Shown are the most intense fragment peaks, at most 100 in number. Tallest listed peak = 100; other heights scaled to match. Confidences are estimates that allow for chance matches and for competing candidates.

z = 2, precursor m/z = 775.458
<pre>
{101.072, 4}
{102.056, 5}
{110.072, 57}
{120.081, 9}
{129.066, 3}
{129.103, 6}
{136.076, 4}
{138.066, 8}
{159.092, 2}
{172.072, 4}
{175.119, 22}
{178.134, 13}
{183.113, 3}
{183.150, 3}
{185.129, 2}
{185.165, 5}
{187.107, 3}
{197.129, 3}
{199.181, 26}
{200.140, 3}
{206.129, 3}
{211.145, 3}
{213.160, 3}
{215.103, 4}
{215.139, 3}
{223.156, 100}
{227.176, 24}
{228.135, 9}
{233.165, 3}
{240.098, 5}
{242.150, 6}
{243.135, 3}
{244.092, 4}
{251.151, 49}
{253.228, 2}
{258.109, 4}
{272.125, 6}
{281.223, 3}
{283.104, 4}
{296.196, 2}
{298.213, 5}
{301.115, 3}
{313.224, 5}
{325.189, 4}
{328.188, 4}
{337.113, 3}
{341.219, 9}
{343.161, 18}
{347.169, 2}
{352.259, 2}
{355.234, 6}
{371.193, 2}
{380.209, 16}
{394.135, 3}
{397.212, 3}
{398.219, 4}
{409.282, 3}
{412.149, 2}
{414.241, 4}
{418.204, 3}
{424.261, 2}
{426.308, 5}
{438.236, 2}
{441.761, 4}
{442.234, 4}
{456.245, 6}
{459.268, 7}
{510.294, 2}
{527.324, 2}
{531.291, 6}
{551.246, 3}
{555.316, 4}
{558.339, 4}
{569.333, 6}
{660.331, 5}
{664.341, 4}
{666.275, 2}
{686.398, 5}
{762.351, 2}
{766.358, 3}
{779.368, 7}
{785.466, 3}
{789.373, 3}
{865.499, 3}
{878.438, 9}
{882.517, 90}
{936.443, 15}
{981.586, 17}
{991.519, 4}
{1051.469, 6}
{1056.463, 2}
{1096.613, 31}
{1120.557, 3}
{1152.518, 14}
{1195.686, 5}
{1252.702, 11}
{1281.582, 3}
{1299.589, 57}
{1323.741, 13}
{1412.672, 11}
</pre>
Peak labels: 175.119 y1+, 459.268 y5+, 558.339 y6+, 686.398 y7+, 785.466 y8+, 882.517 y9+, 441.761 y9++, 981.586 y10+, 1096.613 y11+, 1195.686 y12+, 1252.702 y13+, 1323.741 y14+, 227.176 b2+, 298.213 b3+, 355.234 b4+, 569.333 b6+, 199.181 a2+, 172.072 int GGG, 228.135 int AGV, 242.150 int LAG, 272.125 int GVD, 296.196 int VPV, 325.189 int PVQ, 341.219 int LAGV, 343.161 int AGVD, 371.193 int GVDV, 101.072 imm. Q
ID: LLAGVDVPVQVGGGIR (prob. 99%)
Formula: C69H120N20O20
Theoretical neutral mass: 1548.8988 Da
Explained intensity: 37%
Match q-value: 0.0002
Precursor neutral mass: 1548.901 Da
Residues whose order the peaks leave open: G12-I15
Apparently also in the isolation window: HIFTDFEELAGDR (2+, m/z 775.37): 251.151 b2+, 347.169 y3+, 398.219 b3+, 418.204 y4+, 531.291 y5+, 660.331 y6+, 789.373 y7+, 936.443 y8+, 1051.469 y9+, 1152.518 y10+, 1299.589 y11+, 1412.672 y12+

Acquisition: The enzyme used for digestion was trypsin. Source instrument: Q Exactive.